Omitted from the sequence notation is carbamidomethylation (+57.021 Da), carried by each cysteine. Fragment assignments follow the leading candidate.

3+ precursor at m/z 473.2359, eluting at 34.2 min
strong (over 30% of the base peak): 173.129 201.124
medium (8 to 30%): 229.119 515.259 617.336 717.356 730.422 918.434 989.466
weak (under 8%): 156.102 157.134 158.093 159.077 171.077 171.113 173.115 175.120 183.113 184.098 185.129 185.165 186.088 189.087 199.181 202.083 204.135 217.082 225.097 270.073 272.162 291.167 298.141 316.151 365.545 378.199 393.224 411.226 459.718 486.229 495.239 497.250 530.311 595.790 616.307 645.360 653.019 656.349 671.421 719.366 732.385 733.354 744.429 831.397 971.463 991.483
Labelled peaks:
- 204.135: y2 +GK
- 291.167: y3 +S
- 378.199: y4 +S
- 515.259: y5 +H
- 616.307: y6 +T
- 717.356: y7 +T
- 831.397: y8 +N
- 918.434: y9 +S
- 459.718: y9^2+
- 989.466: y10 +A
- 495.239: y10^2+
- 229.119: b2 +DL
- 316.151: b3 +S
- 497.250: y5-H2O
- 971.463: y10-H2O
- 486.229: y10-H2O^2+
- 298.141: b3-H2O
- 411.226: b4-H2O
- 201.124: a2
- 157.134: int. LA-CO
- 159.077: int. AS
- 185.129: int. LA
- 202.083: int. SN
- 225.097: int. HS
- 272.162: int. SLA
Shortlist:
1) DLSLASNTTHSSGK (confident, 99%)
Formula: C57H96N18O24; Theoretical neutral mass: 1416.6845 Da; Bond coverage: 11 of 13; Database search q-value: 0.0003; From protein: Uncharacterized protein (THAPSDRAFT_25918, B8BQH4); Observed mass: 1416.686 Da; Stretches of unproven order: D1-L2, G13-K14

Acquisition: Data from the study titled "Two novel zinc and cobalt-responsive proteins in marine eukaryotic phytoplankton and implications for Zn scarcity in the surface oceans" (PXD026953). Log-phase biomass pooled from duplicate cultures; SDS/HEPES lysis, DTT/iodoacetamide, magnetic bead (SP3-like) cleanup, overnight trypsin digestion; reverse-phase LC-MS/MS on a Q Exactive, technical triplicate injections, spectral counting. Recorded for this sample: organism: Thalassiosira pseudonana; strain: CCMP1335; material: whole cells; treatment: cobalt added (no zinc); time: log phase; medium: EDTA-buffered trace metal seawater medium. enzyme=trypsin. The mass spectrometer was Q Exactive.